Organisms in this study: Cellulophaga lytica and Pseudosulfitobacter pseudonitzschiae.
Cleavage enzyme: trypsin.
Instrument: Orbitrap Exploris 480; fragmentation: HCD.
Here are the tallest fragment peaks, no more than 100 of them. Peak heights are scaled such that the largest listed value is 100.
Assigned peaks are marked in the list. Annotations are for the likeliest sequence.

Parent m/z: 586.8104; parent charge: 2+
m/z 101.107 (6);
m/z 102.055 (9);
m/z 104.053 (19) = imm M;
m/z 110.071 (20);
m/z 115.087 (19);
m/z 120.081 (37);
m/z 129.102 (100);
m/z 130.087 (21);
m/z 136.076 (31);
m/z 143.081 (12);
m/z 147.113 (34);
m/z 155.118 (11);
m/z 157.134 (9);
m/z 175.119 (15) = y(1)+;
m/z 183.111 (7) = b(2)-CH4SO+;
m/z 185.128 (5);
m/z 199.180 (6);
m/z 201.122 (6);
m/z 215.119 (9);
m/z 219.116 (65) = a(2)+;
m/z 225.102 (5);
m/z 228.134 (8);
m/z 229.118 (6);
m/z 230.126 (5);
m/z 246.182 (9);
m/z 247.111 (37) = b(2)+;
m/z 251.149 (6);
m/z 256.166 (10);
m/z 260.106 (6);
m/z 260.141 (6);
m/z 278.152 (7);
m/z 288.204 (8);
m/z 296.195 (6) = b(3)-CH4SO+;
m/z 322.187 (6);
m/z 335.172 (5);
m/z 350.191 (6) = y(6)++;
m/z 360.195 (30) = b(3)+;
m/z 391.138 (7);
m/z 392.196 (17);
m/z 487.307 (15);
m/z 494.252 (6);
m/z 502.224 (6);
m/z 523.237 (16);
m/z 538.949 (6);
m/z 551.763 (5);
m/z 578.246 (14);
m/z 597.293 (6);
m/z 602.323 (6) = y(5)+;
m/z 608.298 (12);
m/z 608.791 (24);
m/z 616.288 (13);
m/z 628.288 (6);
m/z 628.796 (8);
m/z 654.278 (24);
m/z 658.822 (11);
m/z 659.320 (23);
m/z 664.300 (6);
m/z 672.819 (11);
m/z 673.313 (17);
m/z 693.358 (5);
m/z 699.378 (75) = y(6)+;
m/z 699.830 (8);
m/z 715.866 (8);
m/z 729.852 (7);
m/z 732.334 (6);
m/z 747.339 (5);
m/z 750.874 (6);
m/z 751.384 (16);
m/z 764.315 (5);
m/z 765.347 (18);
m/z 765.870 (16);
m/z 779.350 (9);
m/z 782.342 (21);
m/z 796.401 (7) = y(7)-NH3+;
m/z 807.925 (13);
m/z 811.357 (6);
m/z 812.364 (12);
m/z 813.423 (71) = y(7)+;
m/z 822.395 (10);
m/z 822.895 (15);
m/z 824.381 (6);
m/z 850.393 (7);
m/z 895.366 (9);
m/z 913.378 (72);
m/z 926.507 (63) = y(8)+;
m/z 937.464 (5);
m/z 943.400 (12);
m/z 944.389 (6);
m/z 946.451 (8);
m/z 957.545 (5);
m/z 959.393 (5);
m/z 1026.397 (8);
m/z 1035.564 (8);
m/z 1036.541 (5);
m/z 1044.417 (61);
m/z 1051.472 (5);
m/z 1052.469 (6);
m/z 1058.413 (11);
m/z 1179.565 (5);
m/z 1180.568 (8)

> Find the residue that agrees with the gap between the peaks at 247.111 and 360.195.
Difference 113.084, in line with leucine or isoleucine (L/I) (residue mass 113.084).

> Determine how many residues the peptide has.
Number of residues: 10.

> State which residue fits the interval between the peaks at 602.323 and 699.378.
Gap 97.055: proline (P), residue mass 97.053.

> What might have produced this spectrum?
{"M[+15.9949]VINPDVNVR": "high"}
Probable second peptide in the scan: KMMQMMGGMK, 2+, precursor 586.76. Ions: y(1)+ 147.113, b(2)+ 260.141, y(2)+ 278.152, y(3)+ 335.172, y(4)+ 392.196, y(5)+ 523.237, y(6)+ 654.278, b(8)+ 895.366, y(8)+ 913.378, y(9)+ 1044.417